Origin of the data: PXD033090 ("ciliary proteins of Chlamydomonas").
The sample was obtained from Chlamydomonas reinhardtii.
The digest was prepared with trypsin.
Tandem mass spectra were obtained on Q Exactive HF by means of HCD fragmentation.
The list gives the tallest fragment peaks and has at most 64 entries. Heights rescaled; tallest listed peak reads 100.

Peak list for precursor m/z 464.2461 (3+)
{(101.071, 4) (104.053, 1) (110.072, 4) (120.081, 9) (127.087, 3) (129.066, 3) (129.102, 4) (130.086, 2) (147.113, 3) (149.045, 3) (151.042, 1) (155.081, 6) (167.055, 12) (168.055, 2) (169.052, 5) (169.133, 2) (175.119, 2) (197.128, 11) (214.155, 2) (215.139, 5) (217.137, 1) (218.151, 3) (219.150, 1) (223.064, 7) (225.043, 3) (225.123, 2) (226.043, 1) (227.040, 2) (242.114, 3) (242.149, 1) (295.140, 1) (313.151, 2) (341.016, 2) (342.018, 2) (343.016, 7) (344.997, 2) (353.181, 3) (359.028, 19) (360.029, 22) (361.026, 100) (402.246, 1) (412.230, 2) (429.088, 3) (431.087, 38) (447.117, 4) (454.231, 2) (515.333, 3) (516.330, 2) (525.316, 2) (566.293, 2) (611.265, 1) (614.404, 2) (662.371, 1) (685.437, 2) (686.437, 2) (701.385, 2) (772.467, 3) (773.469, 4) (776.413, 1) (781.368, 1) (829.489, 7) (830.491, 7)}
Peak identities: {"immonium Q": 101.071, "immonium M": 104.053, "immonium H": 110.072, "y1-H2O": 129.102, "y1-NH3": 130.086, "y1": 147.113, "a2": 215.139, "b2-H2O": 225.123, "b3-H2O": 353.181, "y4": 412.230, "y8(2+)": 454.231, "y5": 525.316, "y10-NH3(2+)": 566.293, "y6": 662.371, "y7": 776.413}
Best match: EIQIMNHLAGHK (confidence 90%)
Modified residues: none
Theoretical neutral mass: 1389.7187 Da
Error: -1.6 ppm
Cleavages seen: 6 of 11
Source protein: Calcium-dependent protein kinase (CHLRE_19g750597v5, A0A2K3CND8)
Residues: 82-93
Order not shown by the fragments: E1-I4, A9-H11